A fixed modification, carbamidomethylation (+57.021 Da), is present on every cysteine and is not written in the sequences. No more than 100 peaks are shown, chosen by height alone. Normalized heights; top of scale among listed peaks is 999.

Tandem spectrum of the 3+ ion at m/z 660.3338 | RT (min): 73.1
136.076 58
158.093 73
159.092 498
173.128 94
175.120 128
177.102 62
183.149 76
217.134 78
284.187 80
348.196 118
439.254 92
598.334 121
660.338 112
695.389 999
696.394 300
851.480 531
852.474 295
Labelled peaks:
ion	m/z
y1 +R	175.120
y4 +FYL	598.334
y5 +P	695.389
y5++	348.196
y7 +GV	851.480
y1-NH3	158.093
precursor+++	660.338
Imm-Y	136.076
Imm-W	159.092
y5 isotope	696.394
Best hit: VDIDNWQWAGVPFYLR 0.90
PTMs: none | Elemental formula: C95H131N23O24 | Calculated monoisotopic mass: 1977.9737 Da | Explained intensity: 79% | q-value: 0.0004 | Order not fixed by the main ion series: V1-A9, G10-V11, F13-L15

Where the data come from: Digestion enzyme: trypsin. Setup: Q Exactive HF, HCD.